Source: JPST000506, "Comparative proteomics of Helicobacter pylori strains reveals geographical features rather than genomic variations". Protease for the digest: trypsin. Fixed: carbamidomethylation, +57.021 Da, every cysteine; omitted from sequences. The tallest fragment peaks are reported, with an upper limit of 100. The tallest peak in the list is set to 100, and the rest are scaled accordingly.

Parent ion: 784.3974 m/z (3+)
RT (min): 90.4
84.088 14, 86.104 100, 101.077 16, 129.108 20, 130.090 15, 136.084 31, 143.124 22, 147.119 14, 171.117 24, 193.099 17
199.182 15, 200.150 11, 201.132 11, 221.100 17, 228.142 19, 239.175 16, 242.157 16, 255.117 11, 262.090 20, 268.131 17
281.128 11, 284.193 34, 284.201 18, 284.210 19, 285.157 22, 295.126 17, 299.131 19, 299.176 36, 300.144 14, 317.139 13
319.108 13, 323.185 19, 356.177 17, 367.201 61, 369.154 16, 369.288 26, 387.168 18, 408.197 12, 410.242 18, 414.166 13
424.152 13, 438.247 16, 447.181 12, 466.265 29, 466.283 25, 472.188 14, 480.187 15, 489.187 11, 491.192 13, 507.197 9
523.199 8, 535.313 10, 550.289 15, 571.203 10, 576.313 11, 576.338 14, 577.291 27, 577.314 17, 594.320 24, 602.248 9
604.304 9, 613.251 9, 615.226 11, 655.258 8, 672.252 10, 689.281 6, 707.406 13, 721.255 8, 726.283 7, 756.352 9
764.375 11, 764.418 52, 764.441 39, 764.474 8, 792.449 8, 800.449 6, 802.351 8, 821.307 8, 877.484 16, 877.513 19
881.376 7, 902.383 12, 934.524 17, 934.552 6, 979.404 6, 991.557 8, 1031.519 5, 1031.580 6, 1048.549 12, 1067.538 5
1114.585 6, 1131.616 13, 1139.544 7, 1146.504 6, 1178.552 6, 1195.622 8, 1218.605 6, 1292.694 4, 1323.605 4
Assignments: 367.201 = y3 +GYK; 466.265 = y4 +V; 594.320 = y5 +Q; 707.406 = y6 +I; 764.441 = y7 +G; 877.513 = y8 +I; 934.524 = y9 +G; 1048.549 = y10 +N; 1195.622 = y11 +M[Oxidation]; 130.090 = y1-NH3; 577.291 = y5-NH3; 1031.580 = y10-NH3; 1131.616 = y11-CH4SO; 1178.552 = y11-NH3; 1067.538 = b11-NH3
Sequences that fit:
- VGIVNSQTNNGAM[Oxidation]NGIGIQVGYK selected as M+1: 60%
- IGLISSQTNNGAM[Oxidation]NGIGVQIGYK: 15%
- IGIISSQTNNGAM[Oxidation]NGIGVQIGYK: 15%